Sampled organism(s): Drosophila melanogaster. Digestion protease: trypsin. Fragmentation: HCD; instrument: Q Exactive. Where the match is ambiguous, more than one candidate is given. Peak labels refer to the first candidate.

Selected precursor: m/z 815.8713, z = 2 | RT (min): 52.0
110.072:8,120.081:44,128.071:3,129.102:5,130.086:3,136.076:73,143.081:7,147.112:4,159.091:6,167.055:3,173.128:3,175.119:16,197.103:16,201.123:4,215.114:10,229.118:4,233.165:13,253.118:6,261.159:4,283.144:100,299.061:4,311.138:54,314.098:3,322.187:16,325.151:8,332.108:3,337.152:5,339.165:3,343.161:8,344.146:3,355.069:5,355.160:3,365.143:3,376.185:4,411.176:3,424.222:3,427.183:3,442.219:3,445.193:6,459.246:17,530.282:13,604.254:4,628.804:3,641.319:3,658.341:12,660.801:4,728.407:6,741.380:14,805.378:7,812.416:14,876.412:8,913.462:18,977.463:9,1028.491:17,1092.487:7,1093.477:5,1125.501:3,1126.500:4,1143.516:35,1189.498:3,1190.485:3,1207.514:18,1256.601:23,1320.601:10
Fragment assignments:
  175.119 y1 +R
  322.187 y2 +F
  459.246 y3 +H
  530.282 y4 +A
  658.341 y5 +Q
  805.378 y6 +M(ox)
  876.412 y7 +A
  977.463 y8 +T
  1092.487 y9 +D
  1207.514 y10 +D
  604.254 y10²⁺
  1320.601 y11 +I
  660.801 y11²⁺
  311.138 b2 +YF
  424.222 b3 +I
  442.219 y3-NH3
  641.319 y5-NH3
  741.380 y6-CH4SO
  812.416 y7-CH4SO
  913.462 y8-CH4SO
  1028.491 y9-CH4SO
  1143.516 y10-CH4SO
  1189.498 y10-H2O
  1190.485 y10-NH3
  1256.601 y11-CH4SO
  628.804 y11-CH4SO²⁺
  283.144 a2
  201.123 int. ID-CO
  229.118 int. ID
  233.165 int. FI-CO
  261.159 int. FI
  314.098 int. DDT-H2O
  332.108 int. DDT
  344.146 int. IDD
  376.185 int. FID
  445.193 int. IDDT
  110.072 H immonium
  120.081 F immonium
  136.076 Y immonium
Plausible peptides: {"YFIDDTAM(ox)QAHFR": 0.99}
Elemental formula: C73H103N19O22S; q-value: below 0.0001; Organism: Drosophila melanogaster; Order taken from the database: Y1-F2